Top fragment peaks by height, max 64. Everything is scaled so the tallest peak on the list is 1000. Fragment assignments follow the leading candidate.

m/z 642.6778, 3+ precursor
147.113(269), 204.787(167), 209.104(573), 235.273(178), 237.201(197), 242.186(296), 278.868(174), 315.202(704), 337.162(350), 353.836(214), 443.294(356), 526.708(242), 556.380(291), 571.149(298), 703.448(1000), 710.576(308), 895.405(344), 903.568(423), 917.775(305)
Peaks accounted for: 147.113 -> y1; 315.202 -> y3; 443.294 -> y4; 556.380 -> y5; 703.448 -> y6; 903.568 -> y8; 209.104 -> b2; 337.162 -> b3; 895.405 -> b8; 242.186 -> internal LK
Match: AHQNQTTNQTVFLKPAK
Probability correct: 0.99
Matched intensity: 69%
Backbone bonds with an ion: 9 of 16
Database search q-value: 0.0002
Stretches of unproven order: A1-H2, N4-N8, T10-V11, P15-A16

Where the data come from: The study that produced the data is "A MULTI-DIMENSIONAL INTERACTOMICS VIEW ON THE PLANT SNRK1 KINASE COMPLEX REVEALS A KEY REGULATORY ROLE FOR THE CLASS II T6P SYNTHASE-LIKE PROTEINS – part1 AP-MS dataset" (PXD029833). Source species: Arabidopsis thaliana. The study maps the protein interaction landscape of the plant SnRK1 kinase complex in Arabidopsis. This part holds affinity purification–mass spectrometry runs of GSrhino-tagged SnRK1 subunits and interactors, expressed in cell cultures or seedlings, with some experiments using DSP cross-linking or digitonin. Digestion of the proteins employed trypsin.